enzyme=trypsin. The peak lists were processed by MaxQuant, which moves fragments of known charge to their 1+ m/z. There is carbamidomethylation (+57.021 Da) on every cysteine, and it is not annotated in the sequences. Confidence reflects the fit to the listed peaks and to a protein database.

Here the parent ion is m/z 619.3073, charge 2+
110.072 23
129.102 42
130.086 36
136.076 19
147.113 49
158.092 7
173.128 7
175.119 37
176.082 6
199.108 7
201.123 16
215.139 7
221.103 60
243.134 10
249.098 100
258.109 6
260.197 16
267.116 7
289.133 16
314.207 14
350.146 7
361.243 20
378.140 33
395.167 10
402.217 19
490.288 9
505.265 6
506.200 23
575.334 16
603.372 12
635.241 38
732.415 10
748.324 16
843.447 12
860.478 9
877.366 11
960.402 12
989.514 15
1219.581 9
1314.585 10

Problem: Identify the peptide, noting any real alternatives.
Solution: (-17.03)-QHEQELETLK - firm, 99%

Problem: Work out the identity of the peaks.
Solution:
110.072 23 H immonium
129.102 42 y1-H2O
130.086 36 y1-NH3
136.076 19 unknown
147.113 49 y1
158.092 7 unknown
173.128 7 unknown
175.119 37 unknown
176.082 6 unknown
199.108 7 unknown
201.123 16 unknown
215.139 7 int TL
221.103 60 a2
243.134 10 int EL
249.098 100 b2
258.109 6 int EQ
260.197 16 y2
267.116 7 unknown
289.133 16 unknown
314.207 14 unknown
350.146 7 a3
361.243 20 y3
378.140 33 b3
395.167 10 int HEQ
402.217 19 unknown
490.288 9 y4
505.265 6 unknown
506.200 23 b4
575.334 16 unknown
603.372 12 y5
635.241 38 b5
732.415 10 y6
748.324 16 b6
843.447 12 y7-NH3
860.478 9 y7
877.366 11 b7
960.402 12 b8-H2O
989.514 15 y8
1219.581 9 unknown
1314.585 10 unknown

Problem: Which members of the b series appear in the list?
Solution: b2, b3, b4, b5, b6 and b7.